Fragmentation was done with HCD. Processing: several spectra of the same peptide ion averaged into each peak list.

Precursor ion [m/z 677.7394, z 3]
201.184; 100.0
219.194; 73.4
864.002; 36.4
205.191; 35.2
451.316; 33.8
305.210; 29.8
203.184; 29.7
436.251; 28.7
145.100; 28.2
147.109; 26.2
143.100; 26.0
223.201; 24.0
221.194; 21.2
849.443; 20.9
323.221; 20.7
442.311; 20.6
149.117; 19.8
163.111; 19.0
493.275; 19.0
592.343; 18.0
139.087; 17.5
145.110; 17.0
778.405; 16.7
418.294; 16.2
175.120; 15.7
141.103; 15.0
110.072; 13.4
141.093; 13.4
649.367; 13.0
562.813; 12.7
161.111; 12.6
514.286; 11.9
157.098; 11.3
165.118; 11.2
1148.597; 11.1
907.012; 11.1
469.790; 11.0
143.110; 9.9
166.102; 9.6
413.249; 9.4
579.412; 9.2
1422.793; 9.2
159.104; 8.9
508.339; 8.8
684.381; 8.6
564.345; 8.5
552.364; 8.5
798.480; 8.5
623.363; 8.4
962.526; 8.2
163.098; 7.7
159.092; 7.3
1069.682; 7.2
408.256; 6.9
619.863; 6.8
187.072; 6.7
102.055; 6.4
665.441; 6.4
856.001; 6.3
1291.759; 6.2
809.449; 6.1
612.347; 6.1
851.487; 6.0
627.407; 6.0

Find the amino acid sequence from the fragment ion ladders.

From precursor m/z 677.7394 and charge 3+, the neutral mass comes to 2030.196 Da.

Reading from the N-terminal end, the b series starts at a proton (1.007):
b1 436.251: +435.244 = M with the terminal +304.21
b2 493.275: +57.024 = G
b3 592.343: +99.068 = V
b4 649.367: +57.024 = G
b5 778.405: +129.038 = E
b6 849.443: +71.038 = A
b7 962.526: +113.083 = L/I
b? 1148.597: +186.071 = maybe W, or A + D, or E + G; order not shown
The last b ion falls 864.60 short of MH+ minus water, which corresponds to perhaps K(+304.21) + K(+304.21)

Sequence with mass gaps: [iTRAQ8plex]-MGVGEAL<186.071><864.60>. I and L are not distinguished.

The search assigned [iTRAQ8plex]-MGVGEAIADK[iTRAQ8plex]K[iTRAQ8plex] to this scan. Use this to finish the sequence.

- AD: calculated 186.064, observed 186.071
- K[iTRAQ8plex]K[iTRAQ8plex]: calculated 864.601, observed 864.60
Total: 2030.196 Da calculated, 2030.196 Da from the precursor.

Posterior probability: 99%
What each peak is: 451.316 = y1, 442.311 = y2(2+), 1069.682 = y4, 627.407 = y6(2+), 798.480 = y10(2+), 436.251 = b1, 493.275 = b2, 592.343 = b3, 649.367 = b4, 778.405 = b5, 849.443 = b6, 962.526 = b7, 1148.597 = b9, 408.256 = a1, 564.345 = a3, 102.055 = imm(E), 305.210 = whole tag